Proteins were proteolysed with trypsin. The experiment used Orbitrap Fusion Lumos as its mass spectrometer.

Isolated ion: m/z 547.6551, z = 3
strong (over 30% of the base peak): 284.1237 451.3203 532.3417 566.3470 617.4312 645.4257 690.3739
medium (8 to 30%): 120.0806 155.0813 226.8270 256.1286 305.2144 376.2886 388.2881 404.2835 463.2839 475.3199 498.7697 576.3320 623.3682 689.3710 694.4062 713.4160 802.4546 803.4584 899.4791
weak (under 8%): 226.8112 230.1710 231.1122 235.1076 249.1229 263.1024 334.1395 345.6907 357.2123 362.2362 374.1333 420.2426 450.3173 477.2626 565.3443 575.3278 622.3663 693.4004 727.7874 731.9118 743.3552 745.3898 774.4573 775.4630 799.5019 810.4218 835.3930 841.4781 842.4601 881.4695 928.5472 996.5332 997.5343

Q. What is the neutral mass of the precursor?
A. 1639.943 Da; that is (m/z − 1.00728) times 3.

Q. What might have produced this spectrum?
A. [TMTpro]-VAGIPGEFDK[TMTpro] (0.99)

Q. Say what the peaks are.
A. 120.0806 imm(F) | 155.0813 internal-PG | 235.1076 internal-FD-CO | 263.1024 internal-FD | 284.1237 internal-PGE | 305.2144 intact tag | 334.1395 internal-GEF | 357.2123 y3++ | 376.2886 a1 | 404.2835 b1 | 451.3203 y1 | 475.3199 b2 | 498.7697 y6++ | 532.3417 b3 | 566.3470 y2 | 617.4312 a4 | 645.4257 b4 | 713.4160 y3 | 799.5019 b6 | 842.4601 y4 | 881.4695 y5-H2O | 899.4791 y5 | 928.5472 b7 | 996.5332 y6 | 997.5343 y6 M+1

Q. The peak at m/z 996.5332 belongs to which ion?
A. The signal at m/z 996.5332 corresponds to y6, namely the last 6 residues (PGEFDK), charge 1+.

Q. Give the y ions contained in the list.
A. y1, y2, y3, y4, y5 and y6.

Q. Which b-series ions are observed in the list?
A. b1, b2, b3, b4, b6 and b7.